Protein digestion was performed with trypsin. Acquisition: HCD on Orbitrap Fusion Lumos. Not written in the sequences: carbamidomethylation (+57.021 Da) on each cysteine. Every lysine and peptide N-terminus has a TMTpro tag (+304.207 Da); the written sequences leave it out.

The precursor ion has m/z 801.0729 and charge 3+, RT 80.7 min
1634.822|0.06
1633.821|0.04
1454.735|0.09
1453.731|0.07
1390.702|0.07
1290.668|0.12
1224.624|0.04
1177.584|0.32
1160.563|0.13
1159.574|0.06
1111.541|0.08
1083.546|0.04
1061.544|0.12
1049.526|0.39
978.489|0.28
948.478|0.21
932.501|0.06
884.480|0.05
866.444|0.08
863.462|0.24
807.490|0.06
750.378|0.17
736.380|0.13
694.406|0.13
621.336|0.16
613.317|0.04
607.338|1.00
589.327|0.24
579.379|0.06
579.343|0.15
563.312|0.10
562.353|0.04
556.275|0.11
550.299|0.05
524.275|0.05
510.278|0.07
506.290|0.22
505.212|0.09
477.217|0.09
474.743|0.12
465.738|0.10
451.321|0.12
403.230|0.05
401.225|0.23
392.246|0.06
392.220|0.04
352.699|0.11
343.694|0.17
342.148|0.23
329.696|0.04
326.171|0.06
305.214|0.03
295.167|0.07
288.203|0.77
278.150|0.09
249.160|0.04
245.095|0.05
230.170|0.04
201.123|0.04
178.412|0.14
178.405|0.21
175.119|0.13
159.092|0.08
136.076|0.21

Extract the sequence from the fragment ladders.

The precursor ion at m/z 801.0729 carries charge 3+, so its neutral mass is 2400.197 Da.

Reading from the C-terminal end, the y series starts at water plus a proton (19.018):
y1 175.119: +156.101 = R
y2 288.203: +113.084 = L/I
y3 403.230: +115.027 = D
y4 550.299: +147.069 = F
y5 621.336: +71.037 = A
y6 750.378: +129.042 = E
y7 863.462: +113.084 = L/I
y8 978.489: +115.027 = D
y9 1049.526: +71.037 = A
y10 1177.584: +128.058 = Q
y11 1290.668: +113.084 = L/I
y12 1453.731: +163.063 = Y
Going from the last y ion to the whole peptide (MH+): 947.47 = a gap of unknown composition

b series, N-terminal residue first, counted from a proton (1.007):
b1 392.246: +391.239 = S with the terminal +304.21
b2 506.290: +114.044 = N
b3 607.338: +101.048 = T
b(n) 948.478: +341.140 = a gap of unknown composition
b(n) 1111.541: +163.063 = Y
b(n) 1224.624: +113.083 = L/I

These singly charged ions give only part of the sequence: SNT(341.140 Da)YLQADLEAFDLR. I and L are not distinguished.

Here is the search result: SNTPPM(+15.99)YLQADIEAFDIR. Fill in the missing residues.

341.140 Da is PPM(+15.99), whose residues add up to 341.141.
Peptide mass: 2400.196 Da (calculated).

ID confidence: very high, 99%
Peak assignments:
| m/z | ion |
|---|---|
| 175.119 | y1 |
| 288.203 | y2 |
| 403.230 | y3 |
| 550.299 | y4 |
| 621.336 | y5 |
| 750.378 | y6 |
| 863.462 | y7 |
| 978.489 | y8 |
| 1049.526 | y9 |
| 1177.584 | y10 |
| 1290.668 | y11 |
| 1453.731 | y12 |
| 392.246 | b1 |
| 506.290 | b2 |
| 607.338 | b3 |
| 948.478 | b6 |
| 1111.541 | b7 |
| 1224.624 | b8 |
| 1159.574 | y10-18 |
| 1160.563 | y10-17 |
| 589.327 | b3-18 |
| 884.480 | b6-64 |
| 1633.821 | b12-18 |
| 579.343 | a3 |
| 1083.546 | a7 |
| 245.095 | internal PM(+15.99) |
| 342.148 | internal PPM(+15.99) |
| 505.212 | internal PPM(+15.99)Y |
| 136.076 | Y immonium |
| 305.214 | cleaved tag |
| 1454.735 | y12 13C |
| 1634.822 | b12-18 13C |